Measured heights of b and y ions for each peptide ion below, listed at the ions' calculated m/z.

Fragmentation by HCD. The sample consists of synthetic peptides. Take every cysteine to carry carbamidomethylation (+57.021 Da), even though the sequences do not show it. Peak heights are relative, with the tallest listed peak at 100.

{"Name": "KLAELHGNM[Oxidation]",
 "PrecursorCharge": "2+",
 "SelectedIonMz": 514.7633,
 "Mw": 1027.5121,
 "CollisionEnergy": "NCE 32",
 "mass_to_charge": [787.340,900.424,474.177,166.053,587.261,692.409,432.240,242.186,280.096,337.118,716.303,555.350,863.473,346.708,313.223,375.219,442.266,749.430],
 "ab": [100,59,44,35,28,23,17,15,15,14,13,11,11,8,6,6,6,4],
 "assignment": ["y7","y8","y4","y1","y5","b6","b8^2","b2","y2","y3","y6","b5","b8","b6^2","b3","b7^2","b4","b7"]}

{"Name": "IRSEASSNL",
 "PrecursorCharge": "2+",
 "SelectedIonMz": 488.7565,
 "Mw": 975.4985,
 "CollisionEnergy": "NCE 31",
 "mass_to_charge": [845.411,557.304,644.336,731.368,132.102,486.267,246.145,270.192,322.672,333.177],
 "ab": [100,88,84,69,55,39,22,10,10,6],
 "assignment": ["b8","b5","b6","b7","y1","b4","y2","b2","b6^2","y3"]}

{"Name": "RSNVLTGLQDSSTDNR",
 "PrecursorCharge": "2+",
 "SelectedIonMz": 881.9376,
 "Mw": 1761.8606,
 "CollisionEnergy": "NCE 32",
 "mass_to_charge": [289.162,679.301,1084.575,1474.713,175.119,570.336,1193.539,457.252,671.383,841.489,969.548,1092.492,794.328,1306.623,1606.767,358.183,404.189,592.269,728.405,1171.607,1258.639,1588.756,244.140,922.386,1035.470,1359.686,1405.692,1519.735],
 "ab": [100,42,33,32,11,5,5,4,4,4,4,4,3,3,3,2,2,2,2,2,2,2,1,1,1,1,1,1],
 "assignment": ["y2","y6","b10","b14","y1","b5","y11","b4","b6","b8","b9","y10","y7","y12","y15","b3","y3","y5","b7","b11","b12","b15","b2","y8","y9","b13","y13","y14"]}

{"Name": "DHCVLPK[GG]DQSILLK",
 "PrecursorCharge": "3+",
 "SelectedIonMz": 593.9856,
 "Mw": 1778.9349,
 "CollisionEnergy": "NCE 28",
 "mass_to_charge": [578.340,625.276,512.192,816.483,253.093,147.113,413.124,1155.673,701.456,573.397,260.197,634.882,373.281,1058.620,764.432,482.737,540.251,704.338,486.365,722.329,760.880,313.142,604.280],
 "ab": [100,78,52,38,22,16,15,15,13,11,10,9,7,7,5,4,4,3,2,2,2,1,1],
 "assignment": ["y9^2","b5","b4","y7","b2","y1","b3","y9","y6","y5","y2","y10^2","y3","y8","y12^2","b7^2","b8^2","b11^2","y4","b6","b12^2","b5^2","b9^2"]}

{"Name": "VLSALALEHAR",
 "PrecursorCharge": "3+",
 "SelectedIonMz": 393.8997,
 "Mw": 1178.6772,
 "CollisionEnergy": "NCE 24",
 "mass_to_charge": [484.270,696.379,625.342,405.235,512.258,213.160,540.812,809.463,348.693,383.215,440.754,313.174,246.156,175.119,880.500,967.532,192.111,300.192],
 "ab": [100,85,62,55,44,33,27,27,26,24,22,11,8,6,6,4,2,2],
 "assignment": ["y9^2","y6","y5","y7^2","y4","b2","y10^2","y7","y6^2","y3","y8^2","y5^2","y2","y1","y8","y9","y3^2","b3"]}

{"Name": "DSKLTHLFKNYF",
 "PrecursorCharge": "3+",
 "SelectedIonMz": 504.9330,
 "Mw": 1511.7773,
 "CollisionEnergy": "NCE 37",
 "mass_to_charge": [166.086,203.066,682.352,329.150,571.287,444.245,545.293,341.680,718.356,484.753,398.222,795.436,331.161,535.803,592.825,831.440,942.504,443.193,591.819,655.866],
 "ab": [100,25,25,19,19,15,15,13,13,10,7,7,6,6,6,6,6,4,4,3],
 "assignment": ["y1","b2","b6","y2","y4","b4","b5","b6^2","y5","y7^2","b7^2","b7","b3","b9^2","b10^2","y6","b8","y3","y9^2","y10^2"]}

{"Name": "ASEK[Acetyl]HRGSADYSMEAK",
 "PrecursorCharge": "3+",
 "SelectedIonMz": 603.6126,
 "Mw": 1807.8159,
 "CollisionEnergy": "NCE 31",
 "mass_to_charge": [796.344,218.150,676.307,825.881,761.359,666.302,541.255,869.397,147.113,607.777,728.328,622.786,731.823,831.862,159.076,565.265,448.223,347.193,843.355,376.196,478.233,1081.502,914.392,595.283,1001.424,1058.446,404.707,458.225,483.741],
 "ab": [100,97,97,92,89,85,59,57,47,34,32,30,28,25,24,19,18,16,15,13,10,10,9,6,5,5,4,4,4],
 "assignment": ["b14^2","y2","y12^2","y14^2","y13^2","b12^2","b10^2","y15^2","y1","y11^2","y6","b11^2","b13^2","b15^2","b2","y5","b8^2","y3","y7","b6^2","y4","b10","y8","b5","y9","y10","b7^2","b4","b9^2"]}

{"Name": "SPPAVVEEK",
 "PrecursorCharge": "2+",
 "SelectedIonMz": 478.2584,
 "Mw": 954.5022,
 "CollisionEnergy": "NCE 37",
 "mass_to_charge": [771.425,185.092,504.266,276.155,674.372,405.198,603.335,386.216,434.742,147.113,282.145,353.182,452.250,868.477],
 "ab": [100,49,41,29,26,25,24,22,18,14,6,3,2,1],
 "assignment": ["y7","b2","y4","y2","y6","y3","y5","y7^2","y8^2","y1","b3","b4","b5","y8"]}

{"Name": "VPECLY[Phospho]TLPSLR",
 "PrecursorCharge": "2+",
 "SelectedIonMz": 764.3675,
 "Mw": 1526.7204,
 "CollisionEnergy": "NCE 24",
 "mass_to_charge": [714.833,472.288,929.449,1056.447,1202.564,686.420,326.171,599.286,601.786,666.307,1042.533,197.128,1331.607,175.119,585.372,842.315,486.202,375.235,943.363],
 "ab": [100,29,10,10,8,7,6,6,6,6,6,5,5,4,4,4,3,2,2],
 "assignment": ["y11^2","y4","y7","b8","y9","y6","b3","b5","y9^2","y10^2","y8","b2","y10","y1","y5","b6","b4","y3","b7"]}

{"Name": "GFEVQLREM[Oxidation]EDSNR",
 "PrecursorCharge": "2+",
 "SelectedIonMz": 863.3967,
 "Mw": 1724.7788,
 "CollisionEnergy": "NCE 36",
 "mass_to_charge": [376.194,334.140,205.097,175.119,491.221,830.452,433.208,620.263,959.495,1350.599,289.162,561.267,696.830,480.251,674.351],
 "ab": [100,39,38,33,17,12,11,9,7,7,6,5,3,2,2],
 "assignment": ["y3","b3","b2","y1","y4","b7","b4","y5","b8","b11","y2","b5","y11^2","b8^2","b6"]}

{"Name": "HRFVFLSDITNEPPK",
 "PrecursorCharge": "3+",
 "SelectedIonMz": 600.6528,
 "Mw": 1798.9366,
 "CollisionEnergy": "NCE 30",
 "mass_to_charge": [341.218,501.761,685.352,687.373,1000.495,344.190,1002.516,400.732,540.304,798.436,913.463,800.457,270.656,584.304,244.166,444.248,147.113,730.370,558.303,608.827,887.489,1115.600,294.167,1113.579,665.849,470.261,171.113,221.121,399.721,441.236],
 "ab": [100,89,84,72,64,58,45,41,31,31,31,27,22,21,19,19,15,11,7,7,7,7,6,6,5,3,2,2,2,2],
 "assignment": ["y3","b8^2","y6","b5","y9","b5^2","b8","b6^2","b4","y7","y8","b6","b4^2","y5","y2","b7^2","y1","b12^2","b9^2","b10^2","b7","b9","b2","y10","b11^2","y4","y3^2","b3^2","y7^2","b3"]}

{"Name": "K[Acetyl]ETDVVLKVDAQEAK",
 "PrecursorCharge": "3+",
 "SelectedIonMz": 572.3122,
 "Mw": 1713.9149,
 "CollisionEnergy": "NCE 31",
 "mass_to_charge": [708.391,760.384,772.912,888.479,661.315,1001.563,300.155,218.150,546.288,615.298,147.113,444.743,600.353,516.230,657.867,714.367,501.285,550.819,401.203,1100.631,827.451,347.193],
 "ab": [100,70,48,42,41,35,34,27,25,25,24,23,21,17,16,14,12,12,10,9,8,4],
 "assignment": ["y13^2","y7","y14^2","y8","y6","y9","b2","y2","y5","b5","y1","y8^2","y11^2","b4","y12^2","b6","y9^2","y10^2","b3","y10","b7","y3"]}